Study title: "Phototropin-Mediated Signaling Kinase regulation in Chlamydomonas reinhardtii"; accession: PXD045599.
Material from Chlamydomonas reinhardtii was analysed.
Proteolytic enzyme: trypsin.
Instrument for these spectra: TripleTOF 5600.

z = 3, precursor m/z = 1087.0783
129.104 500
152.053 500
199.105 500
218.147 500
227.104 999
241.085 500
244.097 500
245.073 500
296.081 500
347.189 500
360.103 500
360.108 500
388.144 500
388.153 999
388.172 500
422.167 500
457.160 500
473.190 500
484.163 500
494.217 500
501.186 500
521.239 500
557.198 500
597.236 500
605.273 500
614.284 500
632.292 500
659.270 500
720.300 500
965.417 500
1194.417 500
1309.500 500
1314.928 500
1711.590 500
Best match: MGTNDLPETTDDEEGDDDDDDDEDEEEAK (60%)
Fragment matches:
129.104 500 unknown
152.053 500 unknown
199.105 500 unknown
218.147 500 y2
227.104 999 unknown
241.085 500 unknown
244.097 500 unknown
245.073 500 unknown
296.081 500 unknown
347.189 500 y3
360.103 500 unknown
360.108 500 unknown
388.144 500 unknown
388.153 999 unknown
388.172 500 unknown
422.167 500 unknown
457.160 500 unknown
473.190 500 unknown
484.163 500 unknown
494.217 500 unknown
501.186 500 unknown
521.239 500 unknown
557.198 500 unknown
597.236 500 unknown
605.273 500 y5
614.284 500 unknown
632.292 500 unknown
659.270 500 unknown
720.300 500 y6
965.417 500 unknown
1194.417 500 y10
1309.500 500 unknown
1314.928 500 unknown
1711.590 500 unknown